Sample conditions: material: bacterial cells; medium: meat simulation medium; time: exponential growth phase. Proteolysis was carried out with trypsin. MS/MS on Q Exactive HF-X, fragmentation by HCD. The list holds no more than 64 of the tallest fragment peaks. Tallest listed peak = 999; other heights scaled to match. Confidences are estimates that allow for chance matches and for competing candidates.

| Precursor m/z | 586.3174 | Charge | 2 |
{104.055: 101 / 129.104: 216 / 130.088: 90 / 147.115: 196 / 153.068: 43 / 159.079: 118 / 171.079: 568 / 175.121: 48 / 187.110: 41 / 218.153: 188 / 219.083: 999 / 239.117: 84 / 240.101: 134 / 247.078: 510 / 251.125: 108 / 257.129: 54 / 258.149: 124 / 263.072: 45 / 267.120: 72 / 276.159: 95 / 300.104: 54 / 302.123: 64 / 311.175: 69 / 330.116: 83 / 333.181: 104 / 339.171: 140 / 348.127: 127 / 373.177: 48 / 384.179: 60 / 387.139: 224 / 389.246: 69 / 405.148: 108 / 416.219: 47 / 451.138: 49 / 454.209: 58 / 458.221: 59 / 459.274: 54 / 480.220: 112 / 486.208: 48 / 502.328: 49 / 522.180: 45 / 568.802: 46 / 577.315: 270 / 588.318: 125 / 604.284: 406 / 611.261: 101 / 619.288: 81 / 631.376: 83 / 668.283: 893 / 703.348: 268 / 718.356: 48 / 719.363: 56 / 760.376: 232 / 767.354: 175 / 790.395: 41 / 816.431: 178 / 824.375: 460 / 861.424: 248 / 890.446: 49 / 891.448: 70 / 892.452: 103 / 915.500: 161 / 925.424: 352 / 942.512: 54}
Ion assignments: 175.121 is y1, 239.117 is b2-H2O, 240.101 is b2-NH3, 257.129 is b2, 339.171 is b3-NH3, 459.274 is y4, 577.315 is p-H2O++, 588.318 is y5, 703.348 is y6, 816.431 is y7, 915.500 is y8
Top hit: QQVLDEAVNR
Confidence in the match: 90%
Next best: none close
Mods: none | Elemental formula: C48H82N16O18 | Precursor error: +17.9 ppm | Intensity explained: 15% | Measured neutral mass: 1170.620 Da
Further peaks fit a co-eluting peptide: DMTGVGMM(ox)DAK, 2+, precursor 586.25. Ions: 147.115 is y1, 218.153 is y2, 247.078 is b2, 333.181 is y3, 348.127 is b3, 405.148 is b4, 480.220 is y4, 611.261 is y5, 668.283 is y6, 767.354 is y7, 824.375 is y8, 925.424 is y9